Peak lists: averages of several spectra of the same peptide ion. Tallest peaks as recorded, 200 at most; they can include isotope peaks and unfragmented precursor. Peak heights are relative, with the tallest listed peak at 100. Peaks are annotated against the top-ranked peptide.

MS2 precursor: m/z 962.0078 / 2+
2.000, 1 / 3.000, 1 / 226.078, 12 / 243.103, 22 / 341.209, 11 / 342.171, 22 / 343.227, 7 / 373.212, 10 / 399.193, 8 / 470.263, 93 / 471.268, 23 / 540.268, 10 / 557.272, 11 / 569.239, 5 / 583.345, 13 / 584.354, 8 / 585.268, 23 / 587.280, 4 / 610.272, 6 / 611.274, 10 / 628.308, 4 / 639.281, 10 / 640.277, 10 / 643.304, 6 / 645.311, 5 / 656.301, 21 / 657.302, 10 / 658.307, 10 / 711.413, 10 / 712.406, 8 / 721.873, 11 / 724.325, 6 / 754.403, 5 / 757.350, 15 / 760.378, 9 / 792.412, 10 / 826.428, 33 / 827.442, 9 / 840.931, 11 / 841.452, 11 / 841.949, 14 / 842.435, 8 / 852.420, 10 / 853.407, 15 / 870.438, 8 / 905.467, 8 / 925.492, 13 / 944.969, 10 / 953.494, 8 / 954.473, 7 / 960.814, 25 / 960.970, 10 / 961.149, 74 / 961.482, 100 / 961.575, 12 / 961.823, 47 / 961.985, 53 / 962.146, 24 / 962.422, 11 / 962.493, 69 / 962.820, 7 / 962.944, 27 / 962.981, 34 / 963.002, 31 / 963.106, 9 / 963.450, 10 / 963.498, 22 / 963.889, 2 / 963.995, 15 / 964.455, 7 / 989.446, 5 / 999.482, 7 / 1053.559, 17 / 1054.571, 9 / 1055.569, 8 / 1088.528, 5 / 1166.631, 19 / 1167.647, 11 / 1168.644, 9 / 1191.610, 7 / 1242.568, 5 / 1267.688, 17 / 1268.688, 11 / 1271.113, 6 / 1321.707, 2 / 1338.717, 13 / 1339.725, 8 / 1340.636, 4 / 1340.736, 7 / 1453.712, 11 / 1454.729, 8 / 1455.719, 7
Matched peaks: y3+ (373.212), y4+ (470.263), y5+ (583.345), y6+ (711.413), y7+ (826.428), y8+ (925.492), y9+ (1053.559), y10+ (1166.631), y11+ (1267.688), y12+ (1338.717), y15++ (840.931), b2+ (243.103), b3+ (342.171), b4+ (399.193), b5+ (585.268), b6+ (656.301), b7+ (757.350), b8+ (870.438), b12+ (1340.636), b13+ (1453.712), y12-NH3+ (1321.707), b2-NH3+ (226.078), b6-NH3+ (639.281), b8-H2O+ (852.420), b8-NH3+ (853.407), a5+ (557.272), a6+ (628.308), a8+ (842.435), p++ (961.985), int(LQV) (341.209), y4+ M+1 (471.268), y5+ M+1 (584.354), b6+ M+1 (657.302), y6+ M+1 (712.406), y7+ M+1 (827.442), p++ M+1 (962.493), p++ M+2 (962.981), y9+ M+1 (1054.571), y9+ M+2 (1055.569), y10+ M+1 (1167.647), y10+ M+2 (1168.644), y11+ M+1 (1268.688), y12+ M+1 (1339.725), y12+ M+2 (1340.736), b13+ M+1 (1454.729), b13+ M+2 (1455.719)
Possible identities: {"NQVGWATLQVDQLPPTR": "firm"}
Elemental formula: C85H135N25O26; Calculated mass: 1922.0010 Da; Share of listed intensity explained: 54%; Bond coverage: 13 of 16; Order taken from the database: N1-Q2, P15-R17

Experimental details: The sample derives from Zea mays. Fragmentation type: CID.